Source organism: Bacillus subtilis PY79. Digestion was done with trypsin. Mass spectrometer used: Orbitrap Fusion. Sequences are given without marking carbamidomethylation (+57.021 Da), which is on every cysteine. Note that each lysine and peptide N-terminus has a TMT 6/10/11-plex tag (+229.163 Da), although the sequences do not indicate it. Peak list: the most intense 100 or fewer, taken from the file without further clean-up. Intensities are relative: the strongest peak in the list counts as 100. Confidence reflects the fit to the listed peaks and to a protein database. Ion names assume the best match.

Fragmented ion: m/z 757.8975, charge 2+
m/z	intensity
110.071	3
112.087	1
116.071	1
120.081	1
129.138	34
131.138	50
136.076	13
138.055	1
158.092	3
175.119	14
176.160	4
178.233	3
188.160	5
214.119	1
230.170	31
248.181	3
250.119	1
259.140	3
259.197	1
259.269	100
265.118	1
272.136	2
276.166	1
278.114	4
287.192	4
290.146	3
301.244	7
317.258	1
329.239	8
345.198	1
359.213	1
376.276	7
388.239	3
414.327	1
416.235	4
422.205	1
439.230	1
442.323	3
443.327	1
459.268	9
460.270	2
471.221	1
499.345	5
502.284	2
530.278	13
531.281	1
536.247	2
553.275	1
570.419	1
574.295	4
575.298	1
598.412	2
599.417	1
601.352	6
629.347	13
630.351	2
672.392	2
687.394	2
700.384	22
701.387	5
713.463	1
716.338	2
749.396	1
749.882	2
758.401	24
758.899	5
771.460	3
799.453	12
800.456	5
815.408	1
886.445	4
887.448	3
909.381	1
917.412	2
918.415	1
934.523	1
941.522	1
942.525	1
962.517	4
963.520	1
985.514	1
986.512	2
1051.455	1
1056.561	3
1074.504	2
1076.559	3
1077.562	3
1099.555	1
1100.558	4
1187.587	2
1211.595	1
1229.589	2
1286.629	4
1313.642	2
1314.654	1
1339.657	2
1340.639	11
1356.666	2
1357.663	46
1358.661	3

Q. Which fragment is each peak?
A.
112.087 imm. R-NH3
129.138 reporter
131.138 reporter
136.076 imm. Y
158.092 y1-NH3
175.119 y1
230.170 tag ion
259.140 y2-NH3
259.197 a1
276.166 y2
287.192 b1
388.239 a2
416.235 b2
422.205 y3-NH3
439.230 y3
502.284 a3
530.278 b3
531.281 b3 M+1
536.247 y4-NH3
553.275 y4
601.352 a4
629.347 b4
630.351 b4 M+1
672.392 a5
700.384 b5
701.387 b5 M+1
716.338 y5
771.460 a6
799.453 b6
800.456 b6 M+1
815.408 y6
886.445 y7
887.448 y7 M+1
934.523 a7
962.517 b7
963.520 b7 M+1
985.514 y8
1076.559 b8
1077.562 b8 M+1
1099.555 y9

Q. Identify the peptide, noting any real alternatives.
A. GENVAVYNYTR
Chance of being right: 0.99
Alternatives: n/a